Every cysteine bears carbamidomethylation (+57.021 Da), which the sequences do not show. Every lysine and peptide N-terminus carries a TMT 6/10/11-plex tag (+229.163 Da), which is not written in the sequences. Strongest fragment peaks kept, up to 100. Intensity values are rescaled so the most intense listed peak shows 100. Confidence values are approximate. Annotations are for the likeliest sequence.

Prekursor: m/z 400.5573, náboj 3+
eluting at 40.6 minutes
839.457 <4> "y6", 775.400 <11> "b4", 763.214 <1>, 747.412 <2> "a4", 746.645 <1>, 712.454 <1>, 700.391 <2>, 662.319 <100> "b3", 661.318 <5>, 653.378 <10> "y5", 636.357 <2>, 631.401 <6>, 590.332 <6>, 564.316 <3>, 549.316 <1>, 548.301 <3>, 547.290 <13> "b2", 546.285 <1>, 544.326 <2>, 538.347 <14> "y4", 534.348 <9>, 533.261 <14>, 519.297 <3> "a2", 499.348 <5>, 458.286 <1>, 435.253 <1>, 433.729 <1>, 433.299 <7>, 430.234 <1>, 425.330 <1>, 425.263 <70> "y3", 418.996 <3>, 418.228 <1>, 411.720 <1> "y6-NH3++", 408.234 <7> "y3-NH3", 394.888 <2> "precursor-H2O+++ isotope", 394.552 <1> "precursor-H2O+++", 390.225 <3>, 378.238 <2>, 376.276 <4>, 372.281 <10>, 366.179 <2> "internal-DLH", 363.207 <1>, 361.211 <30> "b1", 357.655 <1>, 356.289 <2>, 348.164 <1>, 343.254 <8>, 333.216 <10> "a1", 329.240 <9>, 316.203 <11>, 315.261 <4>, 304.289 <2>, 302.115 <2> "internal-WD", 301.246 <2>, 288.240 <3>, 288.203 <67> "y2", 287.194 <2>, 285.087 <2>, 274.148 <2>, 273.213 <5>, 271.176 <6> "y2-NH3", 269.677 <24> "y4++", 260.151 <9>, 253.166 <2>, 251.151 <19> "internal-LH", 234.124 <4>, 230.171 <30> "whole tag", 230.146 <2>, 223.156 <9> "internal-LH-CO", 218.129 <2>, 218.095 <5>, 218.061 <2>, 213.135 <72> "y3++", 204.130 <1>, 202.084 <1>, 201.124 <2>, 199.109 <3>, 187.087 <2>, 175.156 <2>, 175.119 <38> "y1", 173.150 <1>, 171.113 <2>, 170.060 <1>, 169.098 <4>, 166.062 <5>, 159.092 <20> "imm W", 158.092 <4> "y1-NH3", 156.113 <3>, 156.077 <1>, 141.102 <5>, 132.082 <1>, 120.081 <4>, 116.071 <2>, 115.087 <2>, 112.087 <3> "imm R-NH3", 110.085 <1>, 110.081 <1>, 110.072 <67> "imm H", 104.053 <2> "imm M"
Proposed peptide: MWDLHLR
Est. probability: 99%
Mods: only the fixed ones
Theoretical neutral mass: 1198.6484 Da
Precursor error: +1.4 ppm
Cleavages seen: 6 of 6
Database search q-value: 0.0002
From protein: DmX-like protein 1 (Dmxl1, A0A8I5ZU67)
Position in protein: 884-890
Species: Rattus norvegicus
Measured neutral mass: 1198.650 Da

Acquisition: The sample is from Rattus norvegicus. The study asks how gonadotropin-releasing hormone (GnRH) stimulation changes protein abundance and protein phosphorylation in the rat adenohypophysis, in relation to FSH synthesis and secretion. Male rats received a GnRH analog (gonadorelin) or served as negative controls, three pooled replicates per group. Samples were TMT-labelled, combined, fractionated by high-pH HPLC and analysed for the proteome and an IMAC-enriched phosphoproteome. The sample: material: adenohypophysis; multiplexed conditions: negative control and GnRH (gonadorelin) treated. Digestion was done with trypsin. Spectra were acquired by HCD fragmentation; the instrument was Q Exactive HF.